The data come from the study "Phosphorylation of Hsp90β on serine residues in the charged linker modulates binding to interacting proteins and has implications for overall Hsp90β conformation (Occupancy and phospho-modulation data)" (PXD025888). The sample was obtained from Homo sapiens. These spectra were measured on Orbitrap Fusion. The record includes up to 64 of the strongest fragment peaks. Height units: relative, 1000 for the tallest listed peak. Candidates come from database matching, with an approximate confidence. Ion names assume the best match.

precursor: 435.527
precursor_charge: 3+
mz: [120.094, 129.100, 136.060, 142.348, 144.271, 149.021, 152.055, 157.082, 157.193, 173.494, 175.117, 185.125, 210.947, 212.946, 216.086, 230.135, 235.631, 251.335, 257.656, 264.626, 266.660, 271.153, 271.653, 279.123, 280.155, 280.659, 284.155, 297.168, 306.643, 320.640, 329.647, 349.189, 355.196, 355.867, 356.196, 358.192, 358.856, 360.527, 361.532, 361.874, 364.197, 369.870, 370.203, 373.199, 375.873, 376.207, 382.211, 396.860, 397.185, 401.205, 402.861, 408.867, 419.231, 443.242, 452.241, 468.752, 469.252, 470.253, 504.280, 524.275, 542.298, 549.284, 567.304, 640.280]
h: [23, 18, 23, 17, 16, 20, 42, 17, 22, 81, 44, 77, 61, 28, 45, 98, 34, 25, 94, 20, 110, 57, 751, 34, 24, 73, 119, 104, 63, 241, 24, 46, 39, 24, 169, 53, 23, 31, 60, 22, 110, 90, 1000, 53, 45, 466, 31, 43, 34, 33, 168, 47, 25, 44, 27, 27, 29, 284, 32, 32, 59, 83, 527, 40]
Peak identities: y1 +R(+10.01) at 185.125 | y3 +TS at 373.199 | y4 +P at 470.253 | y4++ at 235.631 | y5 +P at 567.304 | y5++ at 284.155 | b4++ at 279.123 | y3-H2O at 355.196 | y4-H2O at 452.241 | y5-H2O at 549.284 | b4-H3PO4++ at 230.135 | b5-H3PO4 at 640.280 | b5-H3PO4++ at 320.640 | precursor-H3PO4+++ at 402.861
Likeliest peptide: GR(+10.01)S(+79.97)R(+10.01)T(+79.97)PPTSR(+10.01) 0.99
Monoisotopic mass: 1303.5578 Da | Matched intensity: 29% | From protein: Serine/arginine repetitive matrix protein 2 (SRRM2, Q9UQ35) | Residues: 1840-1849 | Species: Homo sapiens